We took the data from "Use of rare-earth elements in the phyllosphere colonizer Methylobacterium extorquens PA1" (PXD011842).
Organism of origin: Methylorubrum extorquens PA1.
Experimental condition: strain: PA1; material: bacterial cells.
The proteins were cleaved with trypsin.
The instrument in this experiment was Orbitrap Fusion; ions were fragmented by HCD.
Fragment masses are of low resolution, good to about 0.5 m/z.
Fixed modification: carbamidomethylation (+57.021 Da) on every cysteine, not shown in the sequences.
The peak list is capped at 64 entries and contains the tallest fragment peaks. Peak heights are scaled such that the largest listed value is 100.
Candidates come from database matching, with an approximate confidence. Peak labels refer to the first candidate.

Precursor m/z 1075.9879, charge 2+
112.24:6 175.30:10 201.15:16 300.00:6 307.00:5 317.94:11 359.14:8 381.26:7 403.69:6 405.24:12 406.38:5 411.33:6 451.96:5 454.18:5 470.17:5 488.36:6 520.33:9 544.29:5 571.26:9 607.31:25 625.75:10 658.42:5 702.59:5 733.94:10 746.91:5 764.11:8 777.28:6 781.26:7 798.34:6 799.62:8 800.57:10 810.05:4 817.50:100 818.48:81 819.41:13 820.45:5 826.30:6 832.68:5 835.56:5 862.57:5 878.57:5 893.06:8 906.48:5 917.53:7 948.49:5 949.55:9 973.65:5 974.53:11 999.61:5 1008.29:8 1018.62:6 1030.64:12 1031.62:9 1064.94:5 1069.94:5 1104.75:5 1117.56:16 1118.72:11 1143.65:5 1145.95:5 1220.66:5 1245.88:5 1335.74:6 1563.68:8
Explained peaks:
ion	m/z
y1+ +R	175.30
y3+ +TE	405.24
y4+ +D	520.33
y5+ +S	607.31
y7+ +PL	817.50
y9+ +GV	973.65
y10+ +G	1030.64
y11+ +S	1117.56
y16++	832.68
b2+ +SL	201.15
b4+ +AS	359.14
b5+ +E	488.36
b9+	906.48
y7-NH3+	800.57
b5-H2O+	470.17
b6-H2O+	571.26
b7-H2O+	658.42
a9+	878.57
y3+ isotope	406.38
y10+ isotope	1031.62
y11+ isotope	1118.72
Possible peptides: {"SLASETSDDQSGGVPLSDTER": "near certain"}
Calculated monoisotopic mass: 2149.9611 Da
Matched intensity: 45%
Cleavages seen: 12 of 20
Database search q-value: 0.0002
From protein: MucR family transcriptional regulator (KEC54_00640, A0AAX3WF34)
Protein positions: 136-156
Taxon: Methylorubrum extorquens
Stretches of unproven order: S1-L2, A3-S4, T6-D9, G13-V14, P15-L16, T19-E20